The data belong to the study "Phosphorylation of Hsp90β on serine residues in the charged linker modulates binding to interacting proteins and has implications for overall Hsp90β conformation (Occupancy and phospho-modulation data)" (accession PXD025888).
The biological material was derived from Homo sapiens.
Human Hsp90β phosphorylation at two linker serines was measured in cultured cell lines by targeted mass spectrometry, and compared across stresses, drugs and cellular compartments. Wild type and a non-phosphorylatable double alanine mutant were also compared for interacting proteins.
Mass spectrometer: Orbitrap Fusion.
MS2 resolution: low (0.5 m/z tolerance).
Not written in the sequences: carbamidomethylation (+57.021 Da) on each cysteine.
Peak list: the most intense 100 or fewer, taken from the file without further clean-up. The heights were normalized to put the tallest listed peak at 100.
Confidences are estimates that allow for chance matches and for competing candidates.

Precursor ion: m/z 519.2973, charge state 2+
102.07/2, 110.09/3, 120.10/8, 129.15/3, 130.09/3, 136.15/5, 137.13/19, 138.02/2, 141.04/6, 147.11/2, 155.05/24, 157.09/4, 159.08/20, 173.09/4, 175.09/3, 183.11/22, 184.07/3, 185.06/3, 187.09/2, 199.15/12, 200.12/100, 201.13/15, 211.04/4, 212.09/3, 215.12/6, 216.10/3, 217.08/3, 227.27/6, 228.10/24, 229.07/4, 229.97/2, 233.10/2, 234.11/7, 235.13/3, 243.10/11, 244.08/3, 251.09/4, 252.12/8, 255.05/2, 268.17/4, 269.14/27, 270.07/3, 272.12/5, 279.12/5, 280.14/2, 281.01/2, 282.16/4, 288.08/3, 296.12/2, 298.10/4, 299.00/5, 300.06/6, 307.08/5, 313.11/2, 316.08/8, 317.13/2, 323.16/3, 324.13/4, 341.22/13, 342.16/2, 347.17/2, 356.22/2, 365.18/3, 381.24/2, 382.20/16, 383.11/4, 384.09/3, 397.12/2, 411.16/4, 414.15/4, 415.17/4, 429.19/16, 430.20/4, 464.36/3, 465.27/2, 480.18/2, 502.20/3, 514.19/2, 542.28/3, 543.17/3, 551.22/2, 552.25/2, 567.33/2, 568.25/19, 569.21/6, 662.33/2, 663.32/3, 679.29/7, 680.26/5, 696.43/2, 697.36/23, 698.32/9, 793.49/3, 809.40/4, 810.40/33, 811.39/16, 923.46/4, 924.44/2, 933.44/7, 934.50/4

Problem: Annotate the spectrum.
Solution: y1-18 137.13 | y1 155.05 | immonium W 159.08 | a2 200.12 | b2-17 211.04 | b2 228.10 | y2-18 251.09 | y2-17 252.12 | y2 269.14 | b3-18 323.16 | b3-17 324.13 | b3 341.22 | y3-17 365.18 | y3 382.20 | y3+i 383.11 | y4 568.25 | y4+i 569.21 | y5-18 679.29 | y5 697.36 | y5+i 698.32 | y6 810.40 | y6+i 811.39 | y7 923.46 | y7+i 924.44

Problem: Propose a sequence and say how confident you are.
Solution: NLIEWLNK(+8) (confident, 99%)

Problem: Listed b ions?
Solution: b2 and b3.

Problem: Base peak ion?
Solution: You are looking at a2 at m/z 200.12, which corresponds to the first 2 residues (NL), charge 1+, minus CO.

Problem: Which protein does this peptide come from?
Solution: Carboxymethylenebutenolidase homolog (CMBL, Q96DG6), residues 236 to 243.

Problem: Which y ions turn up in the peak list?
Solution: y1, y2, y3, y4, y5, y6 and y7.